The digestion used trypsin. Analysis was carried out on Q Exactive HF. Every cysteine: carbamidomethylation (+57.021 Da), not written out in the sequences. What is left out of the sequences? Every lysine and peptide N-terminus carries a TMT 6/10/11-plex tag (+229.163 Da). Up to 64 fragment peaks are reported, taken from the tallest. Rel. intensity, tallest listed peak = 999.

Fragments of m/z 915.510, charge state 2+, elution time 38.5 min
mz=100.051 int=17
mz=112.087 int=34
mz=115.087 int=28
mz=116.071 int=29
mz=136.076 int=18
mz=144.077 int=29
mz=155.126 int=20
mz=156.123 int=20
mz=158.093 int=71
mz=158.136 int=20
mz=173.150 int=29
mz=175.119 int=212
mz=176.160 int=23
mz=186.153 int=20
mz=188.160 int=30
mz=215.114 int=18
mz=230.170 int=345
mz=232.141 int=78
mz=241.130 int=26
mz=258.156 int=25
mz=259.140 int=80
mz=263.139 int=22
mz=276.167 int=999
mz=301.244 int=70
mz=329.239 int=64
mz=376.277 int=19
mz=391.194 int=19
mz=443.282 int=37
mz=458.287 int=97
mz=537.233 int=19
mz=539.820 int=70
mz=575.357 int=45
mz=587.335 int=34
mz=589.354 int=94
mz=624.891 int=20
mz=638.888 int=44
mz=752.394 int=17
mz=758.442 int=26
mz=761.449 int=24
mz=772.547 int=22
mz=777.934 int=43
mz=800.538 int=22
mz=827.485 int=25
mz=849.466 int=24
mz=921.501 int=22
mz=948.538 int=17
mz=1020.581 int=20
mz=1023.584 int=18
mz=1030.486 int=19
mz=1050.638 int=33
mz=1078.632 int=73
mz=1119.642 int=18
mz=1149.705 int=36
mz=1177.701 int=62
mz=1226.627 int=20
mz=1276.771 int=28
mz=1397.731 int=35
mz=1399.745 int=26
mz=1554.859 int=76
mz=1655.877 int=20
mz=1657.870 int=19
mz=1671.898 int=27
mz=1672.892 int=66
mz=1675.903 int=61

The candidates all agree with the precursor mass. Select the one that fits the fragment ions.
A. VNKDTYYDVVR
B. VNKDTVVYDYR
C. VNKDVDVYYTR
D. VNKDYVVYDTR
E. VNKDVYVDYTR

VNKDYVVYDTR, labeled D. Matched b and y ions per candidate: 6 for A, 6 for B, 9 for C, 16 for D and 13 for E.

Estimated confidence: 90%
Annotation: immonium R-NH3 at 112.087; immonium Y at 136.076; y1-NH3 at 158.093; y1 at 175.119; tag ion at 230.170; y2-H2O at 258.156; y2-NH3 at 259.140; YV internal at 263.139; y2 at 276.167; a1 at 301.244; b1 at 329.239; y3 at 391.194; b2 at 443.282; y4-NH3 at 537.233; b5^2 at 539.820; NKD internal at 587.335; b6^2 at 589.354; b7^2 at 638.888; y6 at 752.394; a3 at 772.547; b9^2 at 777.934; b3 at 800.538; y8 at 1030.486; a5 at 1050.638; b5 at 1078.632; a6 at 1149.705; b6 at 1177.701; b7 at 1276.771; b9 at 1554.859